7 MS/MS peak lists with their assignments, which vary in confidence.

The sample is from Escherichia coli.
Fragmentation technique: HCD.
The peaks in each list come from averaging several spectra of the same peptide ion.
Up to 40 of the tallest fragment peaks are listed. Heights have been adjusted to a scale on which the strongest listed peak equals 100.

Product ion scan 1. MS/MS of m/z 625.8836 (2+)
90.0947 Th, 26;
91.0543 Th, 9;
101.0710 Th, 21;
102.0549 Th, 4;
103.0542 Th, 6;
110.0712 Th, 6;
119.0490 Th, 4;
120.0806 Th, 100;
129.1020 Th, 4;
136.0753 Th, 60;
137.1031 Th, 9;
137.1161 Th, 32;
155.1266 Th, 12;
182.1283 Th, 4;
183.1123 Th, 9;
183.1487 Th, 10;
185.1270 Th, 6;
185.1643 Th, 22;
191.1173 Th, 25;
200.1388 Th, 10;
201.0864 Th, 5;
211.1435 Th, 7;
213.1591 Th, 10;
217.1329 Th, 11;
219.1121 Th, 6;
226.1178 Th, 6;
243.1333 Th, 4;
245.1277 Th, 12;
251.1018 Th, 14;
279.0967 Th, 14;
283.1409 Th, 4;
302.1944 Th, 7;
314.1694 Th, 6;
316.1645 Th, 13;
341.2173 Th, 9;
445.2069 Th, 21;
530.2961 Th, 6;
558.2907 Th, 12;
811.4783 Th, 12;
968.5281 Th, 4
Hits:
* IVQVPFAELVK(+8) (strong, 90%)
PTMs: a heavy SILAC label on K11
Backbone bonds with an ion: 4 of 10
From protein: tRNA (guanine-N(7)-)-methyltransferase (trmB, P0A8I5)
Assignments:
90.0947 Th, 26 = ?;
91.0543 Th, 9 = ?;
101.0710 Th, 21 = Imm-Q;
102.0549 Th, 4 = Imm-E;
103.0542 Th, 6 = ?;
110.0712 Th, 6 = ?;
119.0490 Th, 4 = ?;
120.0806 Th, 100 = Imm-F;
129.1020 Th, 4 = ?;
136.0753 Th, 60 = ?;
137.1031 Th, 9 = ?;
137.1161 Th, 32 = y1-H2O;
155.1266 Th, 12 = y1;
182.1283 Th, 4 = ?;
183.1123 Th, 9 = ?;
183.1487 Th, 10 = ?;
185.1270 Th, 6 = ?;
185.1643 Th, 22 = a2;
191.1173 Th, 25 = ?;
200.1388 Th, 10 = ?;
201.0864 Th, 5 = ?;
211.1435 Th, 7 = ?;
213.1591 Th, 10 = b2;
217.1329 Th, 11 = ?;
219.1121 Th, 6 = ?;
226.1178 Th, 6 = ?;
243.1333 Th, 4 = ?;
245.1277 Th, 12 = ?;
251.1018 Th, 14 = ?;
279.0967 Th, 14 = ?;
283.1409 Th, 4 = ?;
302.1944 Th, 7 = ?;
314.1694 Th, 6 = internal AEL;
316.1645 Th, 13 = internal PFA;
341.2173 Th, 9 = b3;
445.2069 Th, 21 = internal PFAE;
530.2961 Th, 6 = ?;
558.2907 Th, 12 = internal PFAEL;
811.4783 Th, 12 = y7;
968.5281 Th, 4 = ?

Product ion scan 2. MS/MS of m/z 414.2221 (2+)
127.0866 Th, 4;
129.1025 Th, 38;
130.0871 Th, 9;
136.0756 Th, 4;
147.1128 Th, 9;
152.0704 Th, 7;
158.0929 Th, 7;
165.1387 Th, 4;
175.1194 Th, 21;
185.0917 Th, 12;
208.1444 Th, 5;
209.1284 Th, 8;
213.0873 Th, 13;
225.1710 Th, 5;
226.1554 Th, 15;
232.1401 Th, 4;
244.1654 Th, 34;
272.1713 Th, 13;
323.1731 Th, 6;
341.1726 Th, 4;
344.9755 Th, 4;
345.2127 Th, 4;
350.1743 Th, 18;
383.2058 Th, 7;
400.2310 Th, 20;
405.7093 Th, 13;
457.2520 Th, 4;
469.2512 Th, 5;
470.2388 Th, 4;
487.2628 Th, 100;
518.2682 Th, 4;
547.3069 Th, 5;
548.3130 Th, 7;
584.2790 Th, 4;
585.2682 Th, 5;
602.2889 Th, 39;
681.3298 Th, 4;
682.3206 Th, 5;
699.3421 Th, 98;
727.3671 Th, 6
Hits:
* KPDSPAGR (very strong, 99%)
PTMs: none
Backbone bonds with an ion: 6 of 7
From protein: Aconitate hydratase A (acnA, P25516)
Assignments:
127.0866 Th, 4 = ?;
129.1025 Th, 38 = ?;
130.0871 Th, 9 = ?;
136.0756 Th, 4 = ?;
147.1128 Th, 9 = ?;
152.0704 Th, 7 = ?;
158.0929 Th, 7 = y1-NH3;
165.1387 Th, 4 = ?;
175.1194 Th, 21 = y1;
185.0917 Th, 12 = internal SP;
208.1444 Th, 5 = b2-H2O;
209.1284 Th, 8 = b2-NH3;
213.0873 Th, 13 = internal PD;
225.1710 Th, 5 = ?;
226.1554 Th, 15 = b2;
232.1401 Th, 4 = y2;
244.1654 Th, 34 = ?;
272.1713 Th, 13 = ?;
323.1731 Th, 6 = b3-H2O;
341.1726 Th, 4 = ?;
344.9755 Th, 4 = ?;
345.2127 Th, 4 = ?;
350.1743 Th, 18 = y7(2+);
383.2058 Th, 7 = y4-NH3;
400.2310 Th, 20 = y4;
405.7093 Th, 13 = p-NH3(2+);
457.2520 Th, 4 = ?;
469.2512 Th, 5 = y5-H2O;
470.2388 Th, 4 = y5-NH3;
487.2628 Th, 100 = y5;
518.2682 Th, 4 = ?;
547.3069 Th, 5 = ?;
548.3130 Th, 7 = ?;
584.2790 Th, 4 = y6-H2O;
585.2682 Th, 5 = y6-NH3;
602.2889 Th, 39 = y6;
681.3298 Th, 4 = y7-H2O;
682.3206 Th, 5 = y7-NH3;
699.3421 Th, 98 = y7;
727.3671 Th, 6 = ?

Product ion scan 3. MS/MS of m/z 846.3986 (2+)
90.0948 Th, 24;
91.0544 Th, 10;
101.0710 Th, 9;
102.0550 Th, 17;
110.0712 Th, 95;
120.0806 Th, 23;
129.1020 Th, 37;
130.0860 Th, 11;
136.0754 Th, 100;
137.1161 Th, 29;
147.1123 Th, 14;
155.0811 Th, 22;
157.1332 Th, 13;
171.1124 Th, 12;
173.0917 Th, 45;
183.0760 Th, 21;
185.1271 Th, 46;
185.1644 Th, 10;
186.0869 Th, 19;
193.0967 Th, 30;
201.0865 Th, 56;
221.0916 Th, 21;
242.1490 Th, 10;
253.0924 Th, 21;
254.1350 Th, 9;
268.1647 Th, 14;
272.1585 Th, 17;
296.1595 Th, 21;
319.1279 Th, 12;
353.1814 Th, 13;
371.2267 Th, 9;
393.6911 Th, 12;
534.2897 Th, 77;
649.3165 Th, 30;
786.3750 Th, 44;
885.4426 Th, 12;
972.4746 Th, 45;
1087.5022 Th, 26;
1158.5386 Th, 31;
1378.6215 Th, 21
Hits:
* EAIGYADSVHDYVSR(+10) (very strong, 99%)
PTMs: a heavy SILAC label on R15
Backbone bonds with an ion: 11 of 14
From protein: Bacterioferritin (bfr, P0ABD3)
Assignments:
90.0948 Th, 24 = ?;
91.0544 Th, 10 = ?;
101.0710 Th, 9 = ?;
102.0550 Th, 17 = a1;
110.0712 Th, 95 = Imm-H;
120.0806 Th, 23 = ?;
129.1020 Th, 37 = ?;
130.0860 Th, 11 = ?;
136.0754 Th, 100 = Imm-Y;
137.1161 Th, 29 = ?;
147.1123 Th, 14 = ?;
155.0811 Th, 22 = ?;
157.1332 Th, 13 = ?;
171.1124 Th, 12 = internal IG;
173.0917 Th, 45 = a2;
183.0760 Th, 21 = b2-H2O;
185.1271 Th, 46 = y1;
185.1644 Th, 10 = ?;
186.0869 Th, 19 = ?;
193.0967 Th, 30 = internal GY-CO;
201.0865 Th, 56 = b2;
221.0916 Th, 21 = internal GY;
242.1490 Th, 10 = internal AIG;
253.0924 Th, 21 = internal HD;
254.1350 Th, 9 = ?;
268.1647 Th, 14 = ?;
272.1585 Th, 17 = y2;
296.1595 Th, 21 = b3-H2O;
319.1279 Th, 12 = ?;
353.1814 Th, 13 = b4-H2O;
371.2267 Th, 9 = y3;
393.6911 Th, 12 = ?;
534.2897 Th, 77 = y4;
649.3165 Th, 30 = y5;
786.3750 Th, 44 = y6;
885.4426 Th, 12 = y7;
972.4746 Th, 45 = y8;
1087.5022 Th, 26 = y9;
1158.5386 Th, 31 = ?;
1378.6215 Th, 21 = y12

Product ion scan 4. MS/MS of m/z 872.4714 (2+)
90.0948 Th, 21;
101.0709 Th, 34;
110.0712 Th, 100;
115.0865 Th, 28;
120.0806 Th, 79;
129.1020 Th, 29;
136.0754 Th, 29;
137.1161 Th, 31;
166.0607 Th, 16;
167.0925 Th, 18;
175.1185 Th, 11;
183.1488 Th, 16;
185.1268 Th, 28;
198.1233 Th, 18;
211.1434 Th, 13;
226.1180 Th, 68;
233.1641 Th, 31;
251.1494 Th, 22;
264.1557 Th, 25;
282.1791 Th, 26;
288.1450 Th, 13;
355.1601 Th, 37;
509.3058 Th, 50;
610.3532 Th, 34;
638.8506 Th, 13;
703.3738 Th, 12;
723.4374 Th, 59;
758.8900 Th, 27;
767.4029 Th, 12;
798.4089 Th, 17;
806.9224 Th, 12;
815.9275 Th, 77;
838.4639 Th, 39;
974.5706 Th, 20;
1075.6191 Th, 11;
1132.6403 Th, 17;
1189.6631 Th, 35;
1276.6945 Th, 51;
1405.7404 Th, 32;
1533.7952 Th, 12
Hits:
* IPQESGGTK(+8)DITGGLPR(+10) (very strong, 99%)
PTMs: a heavy SILAC label on K9 and a heavy SILAC label on R17
Backbone bonds with an ion: 14 of 16
From protein: DNA-directed RNA polymerase subunit beta' (rpoC, P0A8T7)
Assignments:
90.0948 Th, 21 = ?;
101.0709 Th, 34 = Imm-Q;
110.0712 Th, 100 = ?;
115.0865 Th, 28 = ?;
120.0806 Th, 79 = ?;
129.1020 Th, 29 = ?;
136.0754 Th, 29 = ?;
137.1161 Th, 31 = ?;
166.0607 Th, 16 = ?;
167.0925 Th, 18 = ?;
175.1185 Th, 11 = ?;
183.1488 Th, 16 = a2;
185.1268 Th, 28 = y1;
198.1233 Th, 18 = internal PQ-CO;
211.1434 Th, 13 = b2;
226.1180 Th, 68 = internal PQ;
233.1641 Th, 31 = ?;
251.1494 Th, 22 = ?;
264.1557 Th, 25 = ?;
282.1791 Th, 26 = y2;
288.1450 Th, 13 = ?;
355.1601 Th, 37 = internal PQE;
509.3058 Th, 50 = y5;
610.3532 Th, 34 = y6;
638.8506 Th, 13 = y13(2+);
703.3738 Th, 12 = y14(2+);
723.4374 Th, 59 = y7;
758.8900 Th, 27 = y15-NH3(2+);
767.4029 Th, 12 = y15(2+);
798.4089 Th, 17 = ?;
806.9224 Th, 12 = y16-H2O(2+);
815.9275 Th, 77 = y16(2+);
838.4639 Th, 39 = y8;
974.5706 Th, 20 = y9;
1075.6191 Th, 11 = y10;
1132.6403 Th, 17 = y11;
1189.6631 Th, 35 = y12;
1276.6945 Th, 51 = y13;
1405.7404 Th, 32 = y14;
1533.7952 Th, 12 = y15

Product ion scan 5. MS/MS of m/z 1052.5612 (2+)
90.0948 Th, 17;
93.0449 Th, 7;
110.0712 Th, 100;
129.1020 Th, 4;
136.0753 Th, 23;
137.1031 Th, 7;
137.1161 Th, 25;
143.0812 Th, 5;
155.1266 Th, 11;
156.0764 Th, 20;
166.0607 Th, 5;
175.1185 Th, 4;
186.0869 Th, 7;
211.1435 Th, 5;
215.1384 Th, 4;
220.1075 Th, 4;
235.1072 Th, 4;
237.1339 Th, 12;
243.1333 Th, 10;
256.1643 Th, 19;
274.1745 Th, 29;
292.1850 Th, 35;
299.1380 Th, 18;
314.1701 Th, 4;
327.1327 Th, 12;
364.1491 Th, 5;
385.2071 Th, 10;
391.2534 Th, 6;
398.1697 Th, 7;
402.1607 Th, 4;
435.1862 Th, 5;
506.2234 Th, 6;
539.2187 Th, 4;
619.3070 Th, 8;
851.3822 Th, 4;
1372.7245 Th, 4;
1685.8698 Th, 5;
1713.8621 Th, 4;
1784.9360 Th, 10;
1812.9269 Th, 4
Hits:
* AAIEYAIANDR(+10)DSVTLVHK(+8) (strong, 90%)
PTMs: a heavy SILAC label on R11 and a heavy SILAC label on K19
Backbone bonds with an ion: 8 of 18
From protein: Isocitrate dehydrogenase [NADP] (icd, P08200)
Assignments:
90.0948 Th, 17 = ?;
93.0449 Th, 7 = ?;
110.0712 Th, 100 = Imm-H;
129.1020 Th, 4 = ?;
136.0753 Th, 23 = Imm-Y;
137.1031 Th, 7 = ?;
137.1161 Th, 25 = y1-H2O;
143.0812 Th, 5 = b2;
155.1266 Th, 11 = y1;
156.0764 Th, 20 = ?;
166.0607 Th, 5 = ?;
175.1185 Th, 4 = ?;
186.0869 Th, 7 = internal AN;
211.1435 Th, 5 = ?;
215.1384 Th, 4 = internal TL;
220.1075 Th, 4 = ?;
235.1072 Th, 4 = internal YA;
237.1339 Th, 12 = internal VH;
243.1333 Th, 10 = internal IE;
256.1643 Th, 19 = b3;
274.1745 Th, 29 = y2-H2O;
292.1850 Th, 35 = y2;
299.1380 Th, 18 = ?;
314.1701 Th, 4 = internal AIE;
327.1327 Th, 12 = ?;
364.1491 Th, 5 = internal EYA;
385.2071 Th, 10 = b4;
391.2534 Th, 6 = y3;
398.1697 Th, 7 = ?;
402.1607 Th, 4 = ?;
435.1862 Th, 5 = ?;
506.2234 Th, 6 = ?;
539.2187 Th, 4 = ?;
619.3070 Th, 8 = b6;
851.3822 Th, 4 = ?;
1372.7245 Th, 4 = y12;
1685.8698 Th, 5 = a16;
1713.8621 Th, 4 = b16;
1784.9360 Th, 10 = a17;
1812.9269 Th, 4 = b17

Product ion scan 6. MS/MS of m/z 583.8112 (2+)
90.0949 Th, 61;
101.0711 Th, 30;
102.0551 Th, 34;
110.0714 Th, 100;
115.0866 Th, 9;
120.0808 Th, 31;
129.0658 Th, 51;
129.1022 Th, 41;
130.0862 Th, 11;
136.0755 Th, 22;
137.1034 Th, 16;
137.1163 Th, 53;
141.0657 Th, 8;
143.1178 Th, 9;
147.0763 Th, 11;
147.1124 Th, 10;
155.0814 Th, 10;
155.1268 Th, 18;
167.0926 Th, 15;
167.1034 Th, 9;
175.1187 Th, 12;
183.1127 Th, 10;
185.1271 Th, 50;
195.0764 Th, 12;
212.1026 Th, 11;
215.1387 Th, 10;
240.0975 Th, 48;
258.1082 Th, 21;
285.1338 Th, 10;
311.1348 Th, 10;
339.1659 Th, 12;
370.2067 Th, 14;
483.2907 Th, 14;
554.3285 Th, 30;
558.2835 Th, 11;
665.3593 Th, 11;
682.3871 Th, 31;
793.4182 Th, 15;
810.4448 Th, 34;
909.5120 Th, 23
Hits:
* EQVQQALNAR(+10) (very strong, 99%)
PTMs: a heavy SILAC label on R10
Backbone bonds with an ion: 7 of 9
From protein: Phenylalanine--tRNA ligase alpha subunit (pheS, P08312)
Assignments:
90.0949 Th, 61 = ?;
101.0711 Th, 30 = Imm-Q;
102.0551 Th, 34 = a1;
110.0714 Th, 100 = ?;
115.0866 Th, 9 = ?;
120.0808 Th, 31 = ?;
129.0658 Th, 51 = ?;
129.1022 Th, 41 = ?;
130.0862 Th, 11 = ?;
136.0755 Th, 22 = ?;
137.1034 Th, 16 = ?;
137.1163 Th, 53 = ?;
141.0657 Th, 8 = ?;
143.1178 Th, 9 = ?;
147.0763 Th, 11 = ?;
147.1124 Th, 10 = ?;
155.0814 Th, 10 = ?;
155.1268 Th, 18 = ?;
167.0926 Th, 15 = ?;
167.1034 Th, 9 = ?;
175.1187 Th, 12 = ?;
183.1127 Th, 10 = ?;
185.1271 Th, 50 = y1;
195.0764 Th, 12 = ?;
212.1026 Th, 11 = ?;
215.1387 Th, 10 = ?;
240.0975 Th, 48 = b2-H2O;
258.1082 Th, 21 = b2;
285.1338 Th, 10 = ?;
311.1348 Th, 10 = ?;
339.1659 Th, 12 = b3-H2O;
370.2067 Th, 14 = y3;
483.2907 Th, 14 = y4;
554.3285 Th, 30 = y5;
558.2835 Th, 11 = ?;
665.3593 Th, 11 = y6-NH3;
682.3871 Th, 31 = y6;
793.4182 Th, 15 = y7-NH3;
810.4448 Th, 34 = y7;
909.5120 Th, 23 = y8

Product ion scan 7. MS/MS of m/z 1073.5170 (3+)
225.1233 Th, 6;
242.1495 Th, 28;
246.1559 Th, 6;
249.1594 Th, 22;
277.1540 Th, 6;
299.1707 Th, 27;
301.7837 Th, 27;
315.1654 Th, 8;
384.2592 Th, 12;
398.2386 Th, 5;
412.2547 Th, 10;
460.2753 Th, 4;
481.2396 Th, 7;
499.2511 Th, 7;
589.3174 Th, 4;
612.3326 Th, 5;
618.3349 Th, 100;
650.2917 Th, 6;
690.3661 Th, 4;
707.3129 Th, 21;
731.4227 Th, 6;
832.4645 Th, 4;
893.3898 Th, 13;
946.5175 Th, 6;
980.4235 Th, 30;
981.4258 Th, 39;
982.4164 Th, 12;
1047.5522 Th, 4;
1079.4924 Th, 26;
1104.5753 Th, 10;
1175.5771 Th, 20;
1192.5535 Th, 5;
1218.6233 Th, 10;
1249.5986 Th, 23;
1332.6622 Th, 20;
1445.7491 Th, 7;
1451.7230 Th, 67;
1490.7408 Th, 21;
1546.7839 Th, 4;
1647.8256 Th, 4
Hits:
* T(ph)GAELTLDGATFSVQTTLNNGTNTIPFQAR (weak, 50%)
* TGAELT(ph)LDGATFSVQTTLNNGTNTIPFQAR (very weak, 25%)
* TGAELTLDGAT(ph)FSVQTTLNNGTNTIPFQAR (very weak, 5%)
* TGAELTLDGATFS(ph)VQTTLNNGTNTIPFQAR (very weak, 5%)
Same sequence; the site is what is uncertain.
Assignments, taking the likeliest candidate:
225.1233 Th, 6 = ?;
242.1495 Th, 28 = ?;
246.1559 Th, 6 = y2;
249.1594 Th, 22 = ?;
277.1540 Th, 6 = ?;
299.1707 Th, 27 = ?;
301.7837 Th, 27 = ?;
315.1654 Th, 8 = internal SVQ;
384.2592 Th, 12 = ?;
398.2386 Th, 5 = ?;
412.2547 Th, 10 = ?;
460.2753 Th, 4 = ?;
481.2396 Th, 7 = ?;
499.2511 Th, 7 = ?;
589.3174 Th, 4 = ?;
612.3326 Th, 5 = ?;
618.3349 Th, 100 = y5;
650.2917 Th, 6 = ?;
690.3661 Th, 4 = ?;
707.3129 Th, 21 = ?;
731.4227 Th, 6 = y6;
832.4645 Th, 4 = y7;
893.3898 Th, 13 = ?;
946.5175 Th, 6 = y8;
980.4235 Th, 30 = ?;
981.4258 Th, 39 = ?;
982.4164 Th, 12 = ?;
1047.5522 Th, 4 = y9;
1079.4924 Th, 26 = ?;
1104.5753 Th, 10 = y10;
1175.5771 Th, 20 = ?;
1192.5535 Th, 5 = ?;
1218.6233 Th, 10 = y11;
1249.5986 Th, 23 = ?;
1332.6622 Th, 20 = y12;
1445.7491 Th, 7 = y13;
1451.7230 Th, 67 = ?;
1490.7408 Th, 21 = y28(2+);
1546.7839 Th, 4 = y14;
1647.8256 Th, 4 = y15